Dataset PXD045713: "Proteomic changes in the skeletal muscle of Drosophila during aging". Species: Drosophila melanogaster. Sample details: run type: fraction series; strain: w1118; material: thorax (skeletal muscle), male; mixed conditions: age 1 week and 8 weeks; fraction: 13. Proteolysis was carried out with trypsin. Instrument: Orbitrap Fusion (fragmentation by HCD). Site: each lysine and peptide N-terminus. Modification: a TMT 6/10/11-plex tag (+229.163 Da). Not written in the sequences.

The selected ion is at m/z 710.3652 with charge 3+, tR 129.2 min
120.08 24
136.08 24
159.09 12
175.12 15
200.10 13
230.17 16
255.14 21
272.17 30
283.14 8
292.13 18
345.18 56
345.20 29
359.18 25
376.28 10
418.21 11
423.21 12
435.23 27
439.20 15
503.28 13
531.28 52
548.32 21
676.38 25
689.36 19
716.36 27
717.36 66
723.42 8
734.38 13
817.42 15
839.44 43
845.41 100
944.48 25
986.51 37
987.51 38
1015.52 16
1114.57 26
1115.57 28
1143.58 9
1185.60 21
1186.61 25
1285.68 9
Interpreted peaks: 175.12 is y1 +R, 272.17 is y2 +P, 435.23 is y3 +Y, 548.32 is y4 +I, 676.38 is y5 +Q, 839.44 is y6 +Y, 986.51 is y7 +F, 1114.57 is y8 +Q, 1185.60 is y9 +A, 345.20 is b1 +D, 531.28 is b2 +W, 717.36 is b3 +W, 845.41 is b4 +Q, 944.48 is b5 +V, 1015.52 is b6 +A, 1143.58 is b7 +Q, 255.14 is y2-NH3, 418.21 is y3-NH3, 503.28 is a2, 689.36 is a3, 817.42 is a4, 200.10 is internal-AQ, 292.13 is internal-YQ, 439.20 is internal-QFY, 120.08 is F immonium, 136.08 is Y immonium, 159.09 is W immonium, 230.17 is whole tag, 987.51 is y7 isotope, 1115.57 is y8 isotope, 1186.61 is y9 isotope
Peptide: DWWQVAQFYQIYPR
Est. probability: 99%
Competing matches: none
Modifications: only the fixed ones; Calculated mass: 2128.0733 Da; Share of listed intensity explained: 83%; Backbone bonds with an ion: 13 of 13